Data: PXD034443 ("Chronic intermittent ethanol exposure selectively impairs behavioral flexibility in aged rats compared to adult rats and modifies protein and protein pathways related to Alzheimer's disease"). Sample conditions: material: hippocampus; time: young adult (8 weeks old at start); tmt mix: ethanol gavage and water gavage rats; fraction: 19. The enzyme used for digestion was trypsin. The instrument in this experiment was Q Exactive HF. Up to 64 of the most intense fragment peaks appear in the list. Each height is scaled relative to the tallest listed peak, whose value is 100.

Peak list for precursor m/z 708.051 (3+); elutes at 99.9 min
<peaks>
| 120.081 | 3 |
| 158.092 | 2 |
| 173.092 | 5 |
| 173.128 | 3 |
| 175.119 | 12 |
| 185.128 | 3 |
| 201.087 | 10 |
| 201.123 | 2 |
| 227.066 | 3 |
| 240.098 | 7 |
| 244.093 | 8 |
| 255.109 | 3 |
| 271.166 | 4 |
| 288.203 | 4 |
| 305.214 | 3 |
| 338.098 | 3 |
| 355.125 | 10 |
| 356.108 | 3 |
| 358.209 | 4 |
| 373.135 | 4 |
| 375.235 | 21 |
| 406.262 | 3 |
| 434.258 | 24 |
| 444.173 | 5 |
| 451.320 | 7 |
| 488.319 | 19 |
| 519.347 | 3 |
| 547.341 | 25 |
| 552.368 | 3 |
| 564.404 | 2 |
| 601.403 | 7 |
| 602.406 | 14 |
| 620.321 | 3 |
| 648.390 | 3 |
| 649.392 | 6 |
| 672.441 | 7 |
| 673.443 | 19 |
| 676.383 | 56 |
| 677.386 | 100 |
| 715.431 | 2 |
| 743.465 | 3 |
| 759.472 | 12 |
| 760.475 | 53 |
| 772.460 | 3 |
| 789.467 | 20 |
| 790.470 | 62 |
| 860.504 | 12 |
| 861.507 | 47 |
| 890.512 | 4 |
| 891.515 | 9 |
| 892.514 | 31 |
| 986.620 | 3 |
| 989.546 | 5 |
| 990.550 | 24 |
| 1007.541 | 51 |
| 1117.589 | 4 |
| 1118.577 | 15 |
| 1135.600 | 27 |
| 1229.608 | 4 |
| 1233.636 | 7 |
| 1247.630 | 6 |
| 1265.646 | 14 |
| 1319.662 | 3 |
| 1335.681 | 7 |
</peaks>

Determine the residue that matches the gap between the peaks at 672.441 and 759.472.
Spacing 87.031 -> serine (S), residue mass 87.032.

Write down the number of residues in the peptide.
The peptide is 16 residues long.

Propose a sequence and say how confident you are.
(tmtpro)-EIEIAEQDMSALISLR
ID confidence: 99%

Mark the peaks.
158.092  y1-NH3
175.119  y1
288.203  y2
305.214  intact tag
355.125  int(EQD-H2O)
358.209  y3-NH3
373.135  int(EQD)
375.235  y3
406.262  a1
434.258  b1
444.173  int(AEQD)
488.319  y4
519.347  a2
547.341  b2
601.403  y5
648.390  a3
672.441  y6
676.383  b3
759.472  y7
789.467  b4
860.504  b5
890.512  y8
989.546  b6